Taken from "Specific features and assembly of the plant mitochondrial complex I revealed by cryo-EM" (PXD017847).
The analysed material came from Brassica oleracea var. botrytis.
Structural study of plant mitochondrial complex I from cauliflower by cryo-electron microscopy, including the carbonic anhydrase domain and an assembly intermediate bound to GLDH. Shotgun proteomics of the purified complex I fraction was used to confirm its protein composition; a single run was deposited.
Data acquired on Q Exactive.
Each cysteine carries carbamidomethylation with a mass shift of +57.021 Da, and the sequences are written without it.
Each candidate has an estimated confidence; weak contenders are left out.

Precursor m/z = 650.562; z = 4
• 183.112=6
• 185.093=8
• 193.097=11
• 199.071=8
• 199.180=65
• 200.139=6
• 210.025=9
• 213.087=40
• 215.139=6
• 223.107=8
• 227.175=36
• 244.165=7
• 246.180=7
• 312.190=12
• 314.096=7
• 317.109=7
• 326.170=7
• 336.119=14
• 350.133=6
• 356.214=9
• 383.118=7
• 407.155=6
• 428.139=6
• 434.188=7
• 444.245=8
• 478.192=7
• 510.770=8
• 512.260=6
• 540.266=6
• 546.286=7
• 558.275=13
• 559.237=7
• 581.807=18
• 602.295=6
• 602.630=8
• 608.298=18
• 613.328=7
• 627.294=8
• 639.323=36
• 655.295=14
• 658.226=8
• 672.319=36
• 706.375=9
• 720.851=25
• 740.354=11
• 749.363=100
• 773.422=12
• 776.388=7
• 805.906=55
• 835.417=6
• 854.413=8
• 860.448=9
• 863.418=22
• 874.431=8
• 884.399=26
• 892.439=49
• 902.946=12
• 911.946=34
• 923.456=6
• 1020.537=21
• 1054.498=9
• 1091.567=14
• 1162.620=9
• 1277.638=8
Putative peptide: none found